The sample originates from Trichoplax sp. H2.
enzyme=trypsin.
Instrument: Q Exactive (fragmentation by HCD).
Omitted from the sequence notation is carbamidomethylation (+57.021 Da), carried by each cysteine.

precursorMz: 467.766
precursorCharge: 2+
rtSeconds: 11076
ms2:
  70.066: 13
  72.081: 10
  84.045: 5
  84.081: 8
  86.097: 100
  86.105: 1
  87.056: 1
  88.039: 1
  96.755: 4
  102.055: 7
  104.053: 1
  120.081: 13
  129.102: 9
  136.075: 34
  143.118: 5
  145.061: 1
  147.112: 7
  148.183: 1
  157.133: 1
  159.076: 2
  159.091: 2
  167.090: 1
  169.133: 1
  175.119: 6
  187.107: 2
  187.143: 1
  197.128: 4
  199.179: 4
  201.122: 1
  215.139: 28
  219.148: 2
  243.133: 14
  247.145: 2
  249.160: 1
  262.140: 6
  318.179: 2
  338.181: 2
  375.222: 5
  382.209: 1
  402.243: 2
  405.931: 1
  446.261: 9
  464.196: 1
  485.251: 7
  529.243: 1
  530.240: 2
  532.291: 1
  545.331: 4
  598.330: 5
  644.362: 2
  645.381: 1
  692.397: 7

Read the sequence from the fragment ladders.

The precursor has m/z 467.766 and charge 2+, which gives a neutral mass of 933.517 Da.

y series, read from the C-terminus, beginning at water plus a proton (19.018):
y1 147.112: +128.094 = K
y2 262.140: +115.028 = D
y3 375.222: +113.082 = L/I
y4 446.261: +71.039 = A
y5 545.331: +99.070 = V
y6 692.397: +147.066 = F
Remainder from the last y ion to MH+: 242.13 = tentatively E + L/I, or K + N, order unknown

Partial sequence: (242.13 Da)FVALDK. Each L may be isoleucine.

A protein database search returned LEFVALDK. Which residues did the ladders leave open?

- LE: calculated 242.127, observed 242.13
Whole peptide: calculated 933.517 Da, measured 933.517.

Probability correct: 99%
Identified fragments:
* 147.112 = y1+
* 262.140 = y2+
* 375.222 = y3+
* 446.261 = y4+
* 545.331 = y5+
* 692.397 = y6+
* 243.133 = b2+
* 129.102 = y1-H2O+
* 215.139 = a2+
* 219.148 = int. FV-CO
* 247.145 = int. FV
* 318.179 = int. FVA
* 72.081 = imm(V)
* 84.045 = imm(E-H2O)
* 84.081 = imm(K-NH3)
* 86.097 = imm(L/I)
* 88.039 = imm(D)
* 102.055 = imm(E)
* 120.081 = imm(F)